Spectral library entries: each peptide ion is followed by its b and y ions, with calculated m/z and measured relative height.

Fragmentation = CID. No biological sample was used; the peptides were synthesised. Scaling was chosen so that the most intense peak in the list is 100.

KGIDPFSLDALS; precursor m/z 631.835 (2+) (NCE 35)
```
219.134, 2 (y2)
414.235, 4 (b4)
487.253, 3 (b9²⁺)
522.772, 33 (b10²⁺)
579.314, 100 (b11²⁺)
605.314, 1 (y6)
658.356, 2 (b6)
745.388, 2 (b7)
849.435, 3 (y8)
858.472, 4 (b8)
973.499, 4 (b9)
1044.536, 31 (b10)
1157.620, 1 (b11)
```

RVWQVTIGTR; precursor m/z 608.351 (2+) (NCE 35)
```
175.119, 22 (y1)
256.177, 6 (b2)
333.188, 11 (y3)
385.719, 11 (b6²⁺)
442.256, 11 (b3)
446.272, 17 (y4)
470.772, 17 (b8²⁺)
521.296, 6 (b9²⁺)
530.301, 22 (y9²⁺)
547.320, 39 (y5)
570.315, 39 (b4)
646.388, 28 (y6)
669.383, 33 (b5)
770.431, 39 (b6)
774.447, 17 (y7)
883.515, 67 (b7)
940.536, 28 (b8)
960.526, 83 (y8)
1041.584, 78 (b9)
1059.595, 100 (y9)
```

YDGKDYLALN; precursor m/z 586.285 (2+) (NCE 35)
```
246.145, 20 (y2)
279.098, 14 (b2)
317.182, 14 (y3)
336.119, 2 (b3)
430.266, 9 (y4)
447.240, 1 (y8²⁺)
463.716, 15 (b8²⁺)
464.214, 9 (b4)
504.753, 2 (y9²⁺)
520.258, 57 (b9²⁺)
579.241, 6 (b5)
708.356, 3 (y6)
742.304, 11 (b6)
836.451, 2 (y7)
855.388, 43 (b7)
893.473, 29 (y8)
926.425, 66 (b8)
1008.500, 4 (y9)
1039.510, 100 (b9)
```

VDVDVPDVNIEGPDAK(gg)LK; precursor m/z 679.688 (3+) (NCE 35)
```
215.103, 3 (b2)
314.171, 3 (b3)
393.229, 1 (y6²⁺)
421.740, 1 (y7²⁺)
429.198, 10 (b4)
528.266, 13 (b5)
573.372, 1 (y4)
599.825, 1 (y10²⁺)
649.359, 1 (y11²⁺)
740.346, 1 (b7)
755.399, 100 (y13²⁺)
785.452, 2 (y6)
804.933, 8 (y14²⁺)
842.473, 4 (y7)
862.447, 15 (y15²⁺)
911.981, 13 (y16²⁺)
953.457, 1 (b9)
969.494, 6 (y17²⁺)
971.516, 3 (y8)
```

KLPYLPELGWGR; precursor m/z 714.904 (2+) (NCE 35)
```
232.140, 1 (y2)
242.186, 7 (b2)
359.188, 1 (y6²⁺)
407.714, 3 (y7²⁺)
418.220, 2 (y3)
464.256, 6 (y8²⁺)
475.241, 6 (y4)
502.302, 2 (b4)
506.297, 6 (b9²⁺)
588.325, 9 (y5)
594.314, 100 (y10²⁺)
599.337, 2 (b10²⁺)
615.386, 15 (b5)
650.856, 50 (y11²⁺)
814.421, 98 (y7)
841.482, 4 (b7)
927.505, 18 (y8)
954.566, 1 (b8)
1090.568, 7 (y9)
1187.621, 82 (y10)
1300.705, 6 (y11)
```

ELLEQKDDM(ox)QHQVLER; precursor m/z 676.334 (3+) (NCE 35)
```
243.134, 18 (b2)
304.162, 6 (y2)
356.218, 6 (b3)
371.211, 3 (b6²⁺)
391.219, 18 (y6²⁺)
417.246, 18 (y3)
485.261, 3 (b4)
516.314, 36 (y4)
528.766, 58 (y8²⁺)
586.280, 76 (y9²⁺)
613.319, 6 (b5)
643.793, 51 (y10²⁺)
644.373, 79 (y5)
692.314, 9 (b11²⁺)
707.841, 64 (y11²⁺)
741.414, 3 (b6)
756.343, 15 (b12²⁺)
771.870, 27 (y12²⁺)
781.432, 27 (y6)
805.878, 9 (b13²⁺)
836.391, 82 (y13²⁺)
856.441, 18 (b7)
862.420, 6 (b14²⁺)
892.933, 100 (y14²⁺)
909.490, 9 (y7)
926.941, 21 (b15²⁺)
971.468, 15 (b8)
1056.526, 3 (y8)
```

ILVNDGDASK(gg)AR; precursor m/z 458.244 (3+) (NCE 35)
```
227.175, 11 (b2)
246.156, 2 (y2)
288.167, 2 (y4²⁺)
323.685, 3 (y5²⁺)
326.244, 1 (b3)
409.709, 2 (y7²⁺)
440.287, 1 (b4)
488.294, 2 (y3)
524.244, 6 (y9²⁺)
555.314, 2 (b5)
573.779, 100 (y10²⁺)
575.326, 3 (y4)
630.321, 18 (y11²⁺)
646.363, 2 (y5)
727.362, 2 (b7)
```

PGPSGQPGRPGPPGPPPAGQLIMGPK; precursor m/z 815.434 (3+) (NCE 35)
```
301.187, 2 (y3)
432.228, 3 (y4)
506.286, 3 (y10²⁺)
524.246, 7 (b6)
543.278, 1 (b12²⁺)
554.813, 3 (y11²⁺)
591.804, 2 (b13²⁺)
603.339, 5 (y12²⁺)
620.315, 4 (b14²⁺)
668.841, 2 (b15²⁺)
680.376, 2 (y14²⁺)
717.368, 1 (b16²⁺)
728.903, 9 (y15²⁺)
765.894, 1 (b17²⁺)
801.413, 2 (b18²⁺)
805.940, 8 (y17²⁺)
834.422, 4 (b9)
883.990, 2 (y18²⁺)
893.953, 2 (b20²⁺)
912.501, 5 (y19²⁺)
950.495, 3 (b21²⁺)
961.027, 100 (y20²⁺)
988.496, 2 (b11)
1007.037, 3 (b22²⁺)
1011.566, 3 (y10)
1025.057, 6 (y21²⁺)
1053.568, 21 (y22²⁺)
1072.557, 2 (b23²⁺)
1085.549, 2 (b12)
1097.083, 7 (y23²⁺)
1101.068, 4 (b24²⁺)
1108.618, 5 (y11)
1145.610, 5 (y24²⁺)
1174.121, 5 (y25²⁺)
1205.671, 2 (y12)
1239.623, 2 (b14)
1359.745, 1 (y14)
```

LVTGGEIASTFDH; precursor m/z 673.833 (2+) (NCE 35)
```
213.160, 9 (b2)
271.104, 4 (y2)
314.207, 7 (b3)
371.229, 5 (b4)
418.172, 11 (y3)
428.250, 3 (b5)
488.722, 1 (y9²⁺)
519.220, 19 (y4)
557.293, 17 (b6)
567.757, 100 (y11²⁺)
606.252, 66 (y5)
617.291, 9 (y12²⁺)
677.289, 11 (y6)
741.414, 29 (b8)
790.373, 47 (y7)
828.446, 7 (b9)
919.416, 12 (y8)
929.494, 4 (b10)
976.437, 22 (y9)
1033.458, 31 (y10)
1076.562, 1 (b11)
1134.506, 95 (y11)
1191.589, 3 (b12)
```